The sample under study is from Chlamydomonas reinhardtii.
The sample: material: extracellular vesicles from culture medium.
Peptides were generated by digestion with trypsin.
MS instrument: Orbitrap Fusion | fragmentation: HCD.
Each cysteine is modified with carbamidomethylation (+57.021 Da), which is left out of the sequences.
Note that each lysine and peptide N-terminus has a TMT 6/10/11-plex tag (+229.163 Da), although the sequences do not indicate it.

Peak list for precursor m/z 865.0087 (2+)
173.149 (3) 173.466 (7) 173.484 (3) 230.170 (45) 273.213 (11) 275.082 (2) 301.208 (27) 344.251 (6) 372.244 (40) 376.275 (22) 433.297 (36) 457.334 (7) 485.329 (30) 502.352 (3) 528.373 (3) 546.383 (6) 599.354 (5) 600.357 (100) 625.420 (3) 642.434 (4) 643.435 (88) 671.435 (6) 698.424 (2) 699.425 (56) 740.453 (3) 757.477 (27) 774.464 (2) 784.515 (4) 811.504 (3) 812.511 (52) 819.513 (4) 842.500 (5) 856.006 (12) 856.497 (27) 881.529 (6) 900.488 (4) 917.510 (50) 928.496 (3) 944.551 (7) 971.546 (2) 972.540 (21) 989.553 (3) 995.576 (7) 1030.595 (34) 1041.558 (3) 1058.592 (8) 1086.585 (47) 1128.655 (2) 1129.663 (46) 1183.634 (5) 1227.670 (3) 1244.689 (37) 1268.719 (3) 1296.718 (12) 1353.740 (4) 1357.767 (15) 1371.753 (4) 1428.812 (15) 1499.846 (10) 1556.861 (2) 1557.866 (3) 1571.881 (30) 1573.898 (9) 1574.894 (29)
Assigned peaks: [(230.170, "whole tag"), (273.213, "a(1)"), (275.082, "int(CN)"), (301.208, "b(1)"), (344.251, "a(2)"), (372.244, "b(2)"), (376.275, "y(1)"), (433.297, "y(2)"), (457.334, "a(3)"), (485.329, "b(3)"), (528.373, "y(3)-18"), (546.383, "y(3)"), (600.357, "b(4)"), (625.420, "y(4)-18"), (643.435, "y(4)"), (699.425, "b(5)"), (740.453, "y(5)-17"), (757.477, "y(5)"), (784.515, "a(6)"), (812.511, "b(6)"), (856.006, "parent-18^2"), (856.497, "parent-17^2"), (900.488, "y(6)-17"), (917.510, "y(6)"), (944.551, "a(7)"), (972.540, "b(7)"), (1030.595, "y(7)"), (1058.592, "a(8)"), (1086.585, "b(8)"), (1129.663, "y(8)"), (1183.634, "b(9)"), (1227.670, "y(9)-17"), (1244.689, "y(9)"), (1268.719, "a(10)"), (1296.718, "b(10)"), (1353.740, "b(11)"), (1357.767, "y(10)"), (1428.812, "y(11)")]
Assignment: AAIDVICNPLGK (99%)
Mods: only the fixed ones
Calculated monoisotopic mass: 1728.0010 Da
Mass error: +1.1 ppm
Protein: ADP,ATP carrier protein (CHLRE_08g358526v5, A8JID6)
Taxon: Chlamydomonas reinhardtii
Measured neutral mass: 1728.003 Da